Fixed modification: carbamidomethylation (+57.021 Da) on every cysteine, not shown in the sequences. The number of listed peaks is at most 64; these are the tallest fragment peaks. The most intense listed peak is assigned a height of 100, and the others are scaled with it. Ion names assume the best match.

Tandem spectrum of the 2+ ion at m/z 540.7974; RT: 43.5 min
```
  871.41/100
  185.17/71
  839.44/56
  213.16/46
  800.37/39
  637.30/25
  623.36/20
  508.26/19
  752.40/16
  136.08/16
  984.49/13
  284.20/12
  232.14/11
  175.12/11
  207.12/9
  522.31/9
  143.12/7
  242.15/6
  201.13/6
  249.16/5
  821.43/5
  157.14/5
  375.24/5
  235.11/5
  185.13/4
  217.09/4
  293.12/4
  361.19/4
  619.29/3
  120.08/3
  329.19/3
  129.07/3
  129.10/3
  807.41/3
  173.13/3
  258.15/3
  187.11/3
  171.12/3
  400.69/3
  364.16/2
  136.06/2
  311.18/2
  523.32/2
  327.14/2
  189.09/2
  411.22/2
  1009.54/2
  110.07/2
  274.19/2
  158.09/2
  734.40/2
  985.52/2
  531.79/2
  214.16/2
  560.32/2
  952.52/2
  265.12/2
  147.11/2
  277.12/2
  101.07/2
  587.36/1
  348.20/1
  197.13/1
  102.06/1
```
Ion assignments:
101.07 → a2
102.06 → imm(E)
120.08 → imm(F)
129.07 → b2
158.09 → y1-NH3
175.12 → y1
214.16 → a3
242.15 → b3
258.15 → internal-GIS
274.19 → y2
311.18 → b4-H2O
329.19 → b4
348.20 → internal-FTV
375.24 → y3
411.22 → y7-H2O++
522.31 → y4
531.79 → prec-H2O++
623.36 → y5
734.40 → y6-H2O
752.40 → y6
807.41 → b8
821.43 → y7-H2O
839.44 → y7
952.52 → y8
1009.54 → y9
Leading candidate: AGISETFTVR
Reliability: 0.99
Next best: -
Error: +17.7 ppm | Intensity explained: 27% | Backbone bonds with an ion: 9 of 9 | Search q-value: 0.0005 | Source protein: Large ribosomal subunit protein bL19 (rplS, A0A1D2L9U0) | Species: Brochothrix thermosphacta | Cleavage: one end was not made by the enzyme | Residues the ladder does not order: none

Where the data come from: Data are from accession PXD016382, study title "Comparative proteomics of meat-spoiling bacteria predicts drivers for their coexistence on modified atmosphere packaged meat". Recorded for this sample: material: bacterial cells; medium: meat simulation medium; time: exponential growth phase. Cleaved with trypsin. Fragmentation was carried out by HCD, with Q Exactive HF-X as the instrument.